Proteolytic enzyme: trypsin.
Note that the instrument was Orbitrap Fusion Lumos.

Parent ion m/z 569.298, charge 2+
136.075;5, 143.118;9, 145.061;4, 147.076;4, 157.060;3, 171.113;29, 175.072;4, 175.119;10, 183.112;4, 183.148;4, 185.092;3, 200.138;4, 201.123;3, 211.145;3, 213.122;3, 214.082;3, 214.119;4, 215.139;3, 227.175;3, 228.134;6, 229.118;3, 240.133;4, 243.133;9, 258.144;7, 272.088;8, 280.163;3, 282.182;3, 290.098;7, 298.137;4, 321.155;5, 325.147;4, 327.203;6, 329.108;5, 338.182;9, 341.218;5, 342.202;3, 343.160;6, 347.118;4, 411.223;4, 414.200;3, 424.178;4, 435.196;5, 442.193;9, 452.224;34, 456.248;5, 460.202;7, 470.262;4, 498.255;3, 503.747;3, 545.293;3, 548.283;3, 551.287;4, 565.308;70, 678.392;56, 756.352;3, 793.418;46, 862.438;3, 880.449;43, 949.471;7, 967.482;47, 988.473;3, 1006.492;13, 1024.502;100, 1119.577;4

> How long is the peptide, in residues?
The peptide is 10 residues long.

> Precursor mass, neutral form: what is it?
Multiplying (m/z − 1.00728) by 2 gives a neutral mass of 1136.581 Da.

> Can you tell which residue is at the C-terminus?
Arginine, symbol R.

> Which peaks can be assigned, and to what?
imm. Y (136.075); a2 (143.118); internal GS (145.061); internal SS-CO (147.076); internal SS-H2O (157.060); b2 (171.113); internal SS (175.072); y1 (175.119); internal LN-CO (200.138); internal DI-CO (201.123); internal IL (227.175); internal LN (228.134); internal DI (229.118); b3-H2O (240.133); b3 (258.144); internal SSD-H2O (272.088); internal SSD (290.098); y2-NH3 (321.155); y2 (338.182); internal ILN (341.218); internal DIL (342.202); internal GSSD (347.118); y3-NH3 (435.196); b5-H2O (442.193); y3 (452.224); internal DILN (456.248); b5 (460.202); y9-H2O 2+ (503.747); y4-NH3 (548.283); y4 (565.308); y5 (678.392); y6 (793.418); y7-H2O (862.438); y7 (880.449); y8-H2O (949.471); y8 (967.482); y9-H2O (1006.492); y9 (1024.502)

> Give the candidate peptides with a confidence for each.
LGSSDILNYR (confidence 0.99)

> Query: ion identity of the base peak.
Ion y9 is the peak at m/z 1024.502: the last 9 residues (GSSDILNYR), charge 1+.

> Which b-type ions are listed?
b2, b3 and b5.

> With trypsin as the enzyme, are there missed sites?
Count: 0.

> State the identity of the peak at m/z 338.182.
Identity of m/z 338.182: y2 - the last 2 residues (YR), charge 1+.